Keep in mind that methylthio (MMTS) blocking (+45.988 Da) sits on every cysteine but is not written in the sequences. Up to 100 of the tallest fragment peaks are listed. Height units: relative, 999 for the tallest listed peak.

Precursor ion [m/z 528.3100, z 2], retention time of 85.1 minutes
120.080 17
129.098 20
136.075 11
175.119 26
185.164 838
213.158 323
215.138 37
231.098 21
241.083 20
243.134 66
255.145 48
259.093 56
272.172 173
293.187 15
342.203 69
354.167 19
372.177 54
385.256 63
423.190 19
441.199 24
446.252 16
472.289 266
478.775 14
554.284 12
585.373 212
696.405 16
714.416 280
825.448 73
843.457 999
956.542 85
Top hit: VIEELSIPR, probability 99%
Modifications: none; Elemental formula: C47H82N12O15; Error: +3.0 ppm; Matched intensity: 97%; Bond coverage: 8 of 8; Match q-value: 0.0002; Species: Heligmosomoides polygyrus
Peak labels: 175.119: y1, 272.172: y2, 385.256: y3, 472.289: y4, 585.373: y5, 293.187: y5 2+, 714.416: y6, 843.457: y7, 956.542: y8, 478.775: y8 2+, 213.158: b2, 342.203: b3, 255.145: y2-NH3, 696.405: y6-H2O, 825.448: y7-H2O, 185.164: a2, 215.138: internal IE-CO, 231.098: internal EE-CO, 241.083: internal EE-H2O, 243.134: internal IE, 259.093: internal EE, 354.167: internal IEE-H2O, 372.177: internal IEE

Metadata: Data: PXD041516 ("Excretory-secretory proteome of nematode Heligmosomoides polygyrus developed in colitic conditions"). The biological source of the sample is Heligmosomoides polygyrus bakeri. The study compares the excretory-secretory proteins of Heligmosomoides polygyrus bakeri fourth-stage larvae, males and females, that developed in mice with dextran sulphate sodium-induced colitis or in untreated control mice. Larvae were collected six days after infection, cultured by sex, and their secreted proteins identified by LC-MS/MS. Protein cleavage by trypsin. Recorded on LTQ Orbitrap Elite.